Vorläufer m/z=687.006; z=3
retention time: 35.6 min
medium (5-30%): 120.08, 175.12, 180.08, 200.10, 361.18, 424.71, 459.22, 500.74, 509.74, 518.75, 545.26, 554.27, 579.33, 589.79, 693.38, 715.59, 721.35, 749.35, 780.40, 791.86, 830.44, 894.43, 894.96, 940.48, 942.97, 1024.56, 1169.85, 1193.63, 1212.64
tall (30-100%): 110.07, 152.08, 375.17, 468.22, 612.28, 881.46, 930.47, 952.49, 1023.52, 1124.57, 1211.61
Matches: {"(+42.01)-HFDVAHVSTAATSNFSAVR": 0.99}
Mods: acetylation on the N-terminus; Protein match: Thyroglobulin (TG, P01266); Position in protein: 2109-2127; Measured neutral mass: 2057.996 Da
Peak annotations: 175.12 y1+, 579.33 y5+, 693.38 y6+, 780.40 y7+, 881.46 y8+, 952.49 y9+, 1023.52 y10+, 1124.57 y11+, 1211.61 y12+, 940.48 y18++, 180.08 b1+, 612.28 b5+, 749.35 b6+, 375.17 b6++, 424.71 b7++, 468.22 b8++, 518.75 b9++, 554.27 b10++, 589.79 b11++, 459.22 b8-H2O++, 509.74 b9-H2O++, 545.26 b10-H2O++, 152.08 a1+, 721.35 a6+, 110.07 imm H, 120.08 imm F

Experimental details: Organism: Homo sapiens. Digest: trypsin. The method of fragmentation was HCD.